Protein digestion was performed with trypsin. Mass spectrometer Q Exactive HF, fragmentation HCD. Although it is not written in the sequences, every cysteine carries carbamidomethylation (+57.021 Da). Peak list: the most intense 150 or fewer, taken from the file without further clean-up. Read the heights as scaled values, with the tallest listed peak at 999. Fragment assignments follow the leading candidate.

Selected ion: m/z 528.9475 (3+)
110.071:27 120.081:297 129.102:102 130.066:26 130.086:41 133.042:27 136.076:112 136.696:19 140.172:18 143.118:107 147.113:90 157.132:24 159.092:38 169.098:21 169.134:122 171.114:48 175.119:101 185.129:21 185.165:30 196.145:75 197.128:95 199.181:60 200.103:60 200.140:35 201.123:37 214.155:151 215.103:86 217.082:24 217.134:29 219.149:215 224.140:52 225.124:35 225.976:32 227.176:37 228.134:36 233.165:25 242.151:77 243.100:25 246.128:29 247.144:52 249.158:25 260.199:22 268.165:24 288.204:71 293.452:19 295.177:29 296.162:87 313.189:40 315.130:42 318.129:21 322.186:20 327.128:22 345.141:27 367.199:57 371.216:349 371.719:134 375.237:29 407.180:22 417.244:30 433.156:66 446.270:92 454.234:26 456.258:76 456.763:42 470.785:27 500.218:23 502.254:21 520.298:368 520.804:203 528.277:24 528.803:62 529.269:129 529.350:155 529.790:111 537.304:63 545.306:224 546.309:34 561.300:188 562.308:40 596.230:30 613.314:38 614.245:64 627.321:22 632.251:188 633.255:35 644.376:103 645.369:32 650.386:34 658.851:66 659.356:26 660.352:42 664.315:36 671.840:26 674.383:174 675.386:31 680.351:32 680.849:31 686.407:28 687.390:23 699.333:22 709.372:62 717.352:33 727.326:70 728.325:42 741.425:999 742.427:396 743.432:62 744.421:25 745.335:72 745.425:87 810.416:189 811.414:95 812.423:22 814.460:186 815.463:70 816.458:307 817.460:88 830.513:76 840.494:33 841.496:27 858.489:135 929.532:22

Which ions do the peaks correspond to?
y1 +R	175.12
y2 +I	288.20
y3 +E	417.24
y4 +Q	545.31
y5 +V	644.38
y6 +P	741.43
y6++	371.22
y7 +V	840.49
b2 +AQ	200.10
b3 +D	315.13
b6 +TTD	632.25
b7 +I	745.34
b6-H2O	614.25
b7-H2O	727.33
int. DTT	318.13
int. QDT-H2O	327.13
int. QDT	345.14
int. DTTD	433.16
y6++ 13C	371.72
y4 13C	546.31
b6 13C	633.26
b7-H2O 13C	728.33
y6 13C	742.43
y6 13C2	743.43
y7 13C	841.50

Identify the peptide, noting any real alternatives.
{"AQDTTDIVPVQEIR": "99%"}
Further peaks fit a co-eluting peptide: QLAALDAISR (2+), giving b2 242.15, b3 313.19, y3 375.24, y4 446.27, y5 561.30, y6 674.38, y7 745.43, y8 816.46